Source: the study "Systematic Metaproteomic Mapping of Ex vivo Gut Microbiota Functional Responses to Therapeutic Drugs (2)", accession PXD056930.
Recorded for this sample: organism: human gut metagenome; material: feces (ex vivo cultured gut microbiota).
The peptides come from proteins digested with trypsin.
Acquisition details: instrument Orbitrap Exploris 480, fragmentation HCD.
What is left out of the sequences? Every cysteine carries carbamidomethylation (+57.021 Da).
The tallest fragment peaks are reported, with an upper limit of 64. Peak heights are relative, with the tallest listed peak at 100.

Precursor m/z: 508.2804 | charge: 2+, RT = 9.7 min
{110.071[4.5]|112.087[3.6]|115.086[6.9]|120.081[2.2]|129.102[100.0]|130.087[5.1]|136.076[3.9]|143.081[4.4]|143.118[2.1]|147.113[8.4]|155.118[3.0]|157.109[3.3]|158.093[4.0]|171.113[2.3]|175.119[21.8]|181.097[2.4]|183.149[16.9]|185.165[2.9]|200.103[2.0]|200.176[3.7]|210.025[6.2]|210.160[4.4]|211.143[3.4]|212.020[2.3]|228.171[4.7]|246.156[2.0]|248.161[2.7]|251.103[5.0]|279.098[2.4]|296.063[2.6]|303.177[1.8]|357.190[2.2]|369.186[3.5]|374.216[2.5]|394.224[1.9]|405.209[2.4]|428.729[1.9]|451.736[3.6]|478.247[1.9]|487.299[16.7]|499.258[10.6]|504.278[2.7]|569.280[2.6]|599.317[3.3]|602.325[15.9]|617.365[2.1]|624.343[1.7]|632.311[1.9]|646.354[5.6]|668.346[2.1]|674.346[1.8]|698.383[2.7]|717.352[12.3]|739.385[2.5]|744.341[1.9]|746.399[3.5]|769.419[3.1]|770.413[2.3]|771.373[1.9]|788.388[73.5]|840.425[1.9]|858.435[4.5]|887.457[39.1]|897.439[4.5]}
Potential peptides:
- KVADDIQAR (prob. 0.99)
Mods: none | Chemical formula: C42H74N14O15 | Theoretical neutral mass: 1014.5458 Da | Share of listed intensity explained: 46% | Measured neutral mass: 1014.546 Da | Residues whose order the peaks leave open: none
Assigned peaks:
ion	m/z
y7	788.388
y8	887.457
y1	175.119
y4	487.299
y5	602.325
y6	717.352
b2	228.171
b2-H2O	210.160
y1-NH3	158.093
a2	200.176
imm R-NH3	112.087
b2-NH3	211.143
y1-H2O	157.109
y3	374.216
internal VA	171.113
y3-NH3	357.190
internal VA-CO	143.118
y2	246.156
internal QA	200.103
Likely also present: RPDIAASER/2 at m/z 507.77, with b3 369.186, b6 624.343, y6 646.354, b8 840.425, y8 858.435